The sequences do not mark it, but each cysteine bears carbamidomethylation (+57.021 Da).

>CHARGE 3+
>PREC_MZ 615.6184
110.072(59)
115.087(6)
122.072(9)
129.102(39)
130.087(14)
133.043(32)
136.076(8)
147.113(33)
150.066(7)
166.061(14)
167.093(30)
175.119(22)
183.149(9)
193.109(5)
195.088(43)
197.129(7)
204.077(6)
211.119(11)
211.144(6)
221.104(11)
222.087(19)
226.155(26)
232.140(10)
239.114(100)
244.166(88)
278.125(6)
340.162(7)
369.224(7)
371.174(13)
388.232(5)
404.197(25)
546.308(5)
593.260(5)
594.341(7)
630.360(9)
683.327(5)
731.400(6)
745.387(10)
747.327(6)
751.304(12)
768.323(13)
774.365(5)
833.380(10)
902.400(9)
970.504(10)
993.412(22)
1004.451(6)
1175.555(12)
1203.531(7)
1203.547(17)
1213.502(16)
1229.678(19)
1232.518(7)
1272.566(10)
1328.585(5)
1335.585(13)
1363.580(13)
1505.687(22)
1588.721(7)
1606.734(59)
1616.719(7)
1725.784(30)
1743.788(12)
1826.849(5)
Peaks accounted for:
110.072: immonium H
129.102: y1-H2O
130.087: y1-NH3
133.043: immonium C(cam)
136.076: immonium Y
147.113: y1
183.149: PL-CO internal
211.119: a2
211.144: PL internal
221.104: b2-H2O
226.155: y2-H2O
239.114: b2
244.166: y2
340.162: b3
371.174: CPL internal
404.197: y3
774.365: y6
1213.502: b10-H2O
1505.687: y12
1588.721: y13-H2O
1606.734: y13
1725.784: y14-H2O
1743.788: y14
Proposed peptide: THTGERPYECPLCPK - almost certain
PTMs: only the fixed ones
Molecular formula: C78H121N23O25S2
Mass error: -0.6 ppm
Explained intensity: 59%
Observed mass: 1843.833 Da

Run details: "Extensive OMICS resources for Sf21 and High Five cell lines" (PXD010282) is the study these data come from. Species in the dataset: Spodoptera frugiperda and Trichoplusia ni. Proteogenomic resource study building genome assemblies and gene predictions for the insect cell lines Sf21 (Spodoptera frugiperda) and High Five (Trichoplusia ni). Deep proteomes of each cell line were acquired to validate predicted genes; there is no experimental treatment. The sample: strain: Sf21; material: cells; extract: tryptic peptides, high pH reversed-phase prefractionated; method: MaxQuant Andromeda peak list, HCD FTMS. The protease used was trypsin. Where isotope peaks gave a fragment's charge, it was converted to its singly charged m/z.